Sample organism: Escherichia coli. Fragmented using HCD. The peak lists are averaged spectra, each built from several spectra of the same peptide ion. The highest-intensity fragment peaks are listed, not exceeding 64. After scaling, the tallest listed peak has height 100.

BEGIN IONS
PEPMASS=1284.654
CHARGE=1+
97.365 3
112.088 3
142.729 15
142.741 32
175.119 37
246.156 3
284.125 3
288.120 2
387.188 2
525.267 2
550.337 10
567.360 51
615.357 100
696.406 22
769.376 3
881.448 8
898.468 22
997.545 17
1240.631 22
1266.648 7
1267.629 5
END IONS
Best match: TGEVPADVAAQAR [very strong]
Calculated mass: 1283.6470 Da | Intensity explained: 58% | Backbone bonds with an ion: 6 of 12 | Protein's organism: Escherichia coli
Identified fragments:
- immonium R-NH3, 112.088
- y1, 175.119
- y2, 246.156
- int(PAD), 284.125
- b3, 288.120
- b4, 387.188
- int(PADVAA), 525.267
- y6, 615.357
- b8, 769.376
- y9-NH3, 881.448
- y9, 898.468
- y10, 997.545
- prec-H2O, 1266.648
- prec-NH3, 1267.629